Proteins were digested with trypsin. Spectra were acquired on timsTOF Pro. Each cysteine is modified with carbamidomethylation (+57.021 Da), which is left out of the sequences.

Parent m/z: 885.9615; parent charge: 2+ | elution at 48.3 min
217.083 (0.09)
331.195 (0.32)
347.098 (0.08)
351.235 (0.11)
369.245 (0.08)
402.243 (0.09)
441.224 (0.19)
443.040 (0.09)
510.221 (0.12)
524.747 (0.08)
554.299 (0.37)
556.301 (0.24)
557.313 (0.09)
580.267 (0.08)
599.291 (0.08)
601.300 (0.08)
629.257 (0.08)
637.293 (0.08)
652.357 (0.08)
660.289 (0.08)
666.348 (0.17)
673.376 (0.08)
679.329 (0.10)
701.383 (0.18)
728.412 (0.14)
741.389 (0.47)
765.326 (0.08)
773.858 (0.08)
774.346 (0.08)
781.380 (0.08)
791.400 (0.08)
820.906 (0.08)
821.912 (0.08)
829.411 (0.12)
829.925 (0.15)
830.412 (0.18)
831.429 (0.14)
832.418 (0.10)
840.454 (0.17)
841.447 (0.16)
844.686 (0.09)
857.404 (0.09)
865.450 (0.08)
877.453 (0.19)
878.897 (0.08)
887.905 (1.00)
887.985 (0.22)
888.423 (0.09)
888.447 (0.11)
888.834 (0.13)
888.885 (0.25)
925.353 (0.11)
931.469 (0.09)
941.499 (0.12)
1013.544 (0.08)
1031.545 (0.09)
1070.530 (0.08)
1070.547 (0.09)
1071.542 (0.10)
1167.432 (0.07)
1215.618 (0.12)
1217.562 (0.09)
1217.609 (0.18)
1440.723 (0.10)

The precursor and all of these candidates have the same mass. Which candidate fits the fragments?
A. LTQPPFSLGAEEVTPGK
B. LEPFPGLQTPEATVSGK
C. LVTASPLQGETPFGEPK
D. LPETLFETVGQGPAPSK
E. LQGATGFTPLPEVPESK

Answer D: LPETLFETVGQGPAPSK. Matching the b and y ions to the spectrum gives 4 for A, 1 for B, 1 for C, 12 for D and 1 for E.

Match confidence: 99%
Peak identities: y(3) = 331.20 | y(6) = 556.30 | y(8) = 741.39 | y(9) = 840.45 | y(10) = 941.50 | y(11) = 1070.55 | y(12) = 1217.61 | y(16)++ = 829.41 | b(4) = 441.22 | b(6) = 701.38 | b(7) = 830.41 | b(8) = 931.47 | b(11) = 1215.62 | b(14) = 1440.72 | y(7)-H2O = 666.35 | y(16)-NH3++ = 820.91 | prec-NH3++ = 877.45 | y(11) M+1 = 1071.54